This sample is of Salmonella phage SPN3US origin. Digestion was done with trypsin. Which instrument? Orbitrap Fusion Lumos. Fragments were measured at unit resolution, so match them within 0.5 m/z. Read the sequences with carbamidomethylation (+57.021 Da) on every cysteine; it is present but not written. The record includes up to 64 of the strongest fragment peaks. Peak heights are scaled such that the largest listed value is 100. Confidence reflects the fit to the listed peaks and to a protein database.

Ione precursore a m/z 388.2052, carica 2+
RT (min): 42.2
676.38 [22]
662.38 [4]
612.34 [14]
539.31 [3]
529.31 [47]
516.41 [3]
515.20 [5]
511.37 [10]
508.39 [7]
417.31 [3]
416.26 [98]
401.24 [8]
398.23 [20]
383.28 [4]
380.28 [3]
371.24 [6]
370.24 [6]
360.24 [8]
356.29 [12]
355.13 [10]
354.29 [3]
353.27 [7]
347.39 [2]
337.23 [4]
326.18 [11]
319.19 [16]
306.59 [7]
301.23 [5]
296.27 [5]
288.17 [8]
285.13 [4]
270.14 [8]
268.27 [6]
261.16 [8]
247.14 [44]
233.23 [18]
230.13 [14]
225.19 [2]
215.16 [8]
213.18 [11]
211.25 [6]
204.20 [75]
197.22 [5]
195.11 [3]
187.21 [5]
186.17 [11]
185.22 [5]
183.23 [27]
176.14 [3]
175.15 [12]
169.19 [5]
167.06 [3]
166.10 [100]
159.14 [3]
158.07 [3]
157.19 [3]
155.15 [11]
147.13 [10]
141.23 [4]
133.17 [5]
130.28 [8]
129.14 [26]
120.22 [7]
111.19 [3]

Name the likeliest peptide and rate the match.
1. VM[Oxidation]LPDGK	confident, 99%

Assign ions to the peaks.
| m/z | ion |
|---|---|
| 147.13 | y(1) |
| 204.20 | y(2) |
| 319.19 | y(3) |
| 416.26 | y(4) |
| 529.31 | y(5) |
| 676.38 | y(6) |
| 247.14 | b(2) |
| 360.24 | b(3) |
| 129.14 | y(1)-H2O |
| 186.17 | y(2)-H2O |
| 301.23 | y(3)-H2O |
| 398.23 | y(4)-H2O |
| 511.37 | y(5)-H2O |
| 230.13 | b(2)-NH3 |
| 417.31 | y(4)+i |

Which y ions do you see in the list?
y1, y2, y3, y4, y5 and y6.